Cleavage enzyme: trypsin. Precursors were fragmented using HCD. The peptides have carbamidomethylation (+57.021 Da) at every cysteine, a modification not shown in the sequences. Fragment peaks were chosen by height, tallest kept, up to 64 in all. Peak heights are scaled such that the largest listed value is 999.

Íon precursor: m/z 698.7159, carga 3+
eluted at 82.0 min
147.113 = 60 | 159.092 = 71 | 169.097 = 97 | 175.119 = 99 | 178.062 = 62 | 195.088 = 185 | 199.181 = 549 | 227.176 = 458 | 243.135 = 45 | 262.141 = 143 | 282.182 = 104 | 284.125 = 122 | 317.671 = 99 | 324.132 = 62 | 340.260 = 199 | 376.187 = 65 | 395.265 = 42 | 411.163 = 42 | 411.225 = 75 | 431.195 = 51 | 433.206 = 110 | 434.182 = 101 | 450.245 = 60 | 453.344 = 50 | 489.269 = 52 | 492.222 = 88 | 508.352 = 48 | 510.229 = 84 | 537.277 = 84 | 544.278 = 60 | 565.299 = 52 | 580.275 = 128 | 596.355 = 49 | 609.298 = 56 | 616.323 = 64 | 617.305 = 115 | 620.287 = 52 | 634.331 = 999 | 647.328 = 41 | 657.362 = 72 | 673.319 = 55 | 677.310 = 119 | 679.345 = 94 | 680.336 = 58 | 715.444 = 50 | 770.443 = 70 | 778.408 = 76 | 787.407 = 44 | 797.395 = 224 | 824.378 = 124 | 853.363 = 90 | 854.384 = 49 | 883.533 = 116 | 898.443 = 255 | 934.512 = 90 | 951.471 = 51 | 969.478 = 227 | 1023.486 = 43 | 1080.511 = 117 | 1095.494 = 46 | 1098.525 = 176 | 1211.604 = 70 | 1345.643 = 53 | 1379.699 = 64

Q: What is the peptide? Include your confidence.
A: LILIFDPAIEATYPSFQR (confidence 0.99)

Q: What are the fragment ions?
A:
169.097 internal PA
175.119 y1
199.181 a2
227.176 b2
243.135 internal IE
282.182 internal PAI
284.125 internal DPA
317.671 y5++
340.260 b3
376.187 internal IFD
411.225 internal PAIE
431.195 internal FDPA
433.206 internal ATYP
450.245 y3
453.344 b4
489.269 internal LIFD
537.277 y4
616.323 y5-H2O
617.305 y5-NH3
634.331 y5
715.444 b6
797.395 y6
883.533 b8
898.443 y7
951.471 y8-H2O
969.478 y8
1080.511 y9-H2O
1098.525 y9
1211.604 y10
1379.699 y12
Looks chimeric with: GHESVVEDVAWHVLHDGVFGSVGDDK (4+), giving y1 147.113, b2 195.088, y2 262.141, b3 324.132, b4 411.163, b5 510.229, b6 609.298, y6 620.287, y7 677.310, y8 824.378, y11 1095.494, y13 1345.643